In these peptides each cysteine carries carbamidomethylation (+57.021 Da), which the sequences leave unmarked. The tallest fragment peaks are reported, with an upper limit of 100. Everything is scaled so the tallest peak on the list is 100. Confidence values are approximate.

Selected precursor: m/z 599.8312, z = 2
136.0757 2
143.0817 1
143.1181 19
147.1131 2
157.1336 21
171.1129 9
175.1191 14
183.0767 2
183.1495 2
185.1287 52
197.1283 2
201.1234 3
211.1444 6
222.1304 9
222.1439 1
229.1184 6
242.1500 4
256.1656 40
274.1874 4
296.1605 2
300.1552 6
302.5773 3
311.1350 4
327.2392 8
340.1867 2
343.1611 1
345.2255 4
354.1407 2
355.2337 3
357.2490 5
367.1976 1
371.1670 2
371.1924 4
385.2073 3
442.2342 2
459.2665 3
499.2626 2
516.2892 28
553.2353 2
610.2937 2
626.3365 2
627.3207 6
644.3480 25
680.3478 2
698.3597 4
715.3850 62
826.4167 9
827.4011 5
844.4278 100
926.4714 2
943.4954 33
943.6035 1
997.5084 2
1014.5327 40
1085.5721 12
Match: LAAVEAQGNAVR, probability 0.99
Modified residues: none
Formula: C50H87N17O17
Calculated monoisotopic mass: 1197.6466 Da
Error: +1.1 ppm
From protein: glycine--tRNA ligase (KK1_019705, A0A151TDH7)
Position in protein: 51-62
Protein's organism: Cajanus cajan
Observed mass: 1197.648 Da
Stretches of unproven order: none
Peak labels: int(AA) (143.0817); int(AV-CO) (143.1181); a2 (157.1336); int(AV) (171.1129); y1 (175.1191); b2 (185.1287); int(VE-CO) (201.1234); int(VE) (229.1184); int(AAV) (242.1500); b3 (256.1656); y2 (274.1874); int(AVE) (300.1552); a4 (327.2392); y3 (345.2255); b4 (355.2337); int(AQGN) (371.1670); int(AAVE) (371.1924); y4 (459.2665); y5-NH3 (499.2626); y5 (516.2892); y6-NH3 (627.3207); y6 (644.3480); y7-NH3 (698.3597); y7 (715.3850); y8-H2O (826.4167); y8-NH3 (827.4011); y8 (844.4278); y9-NH3 (926.4714); y9 (943.4954); y10-NH3 (997.5084); y10 (1014.5327); y11 (1085.5721)

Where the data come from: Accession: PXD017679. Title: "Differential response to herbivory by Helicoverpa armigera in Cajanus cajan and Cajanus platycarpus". Sample source (organism): Cajanus cajan. Experimental condition: material: leaf. The protease here was trypsin. The data come from Q Exactive HF.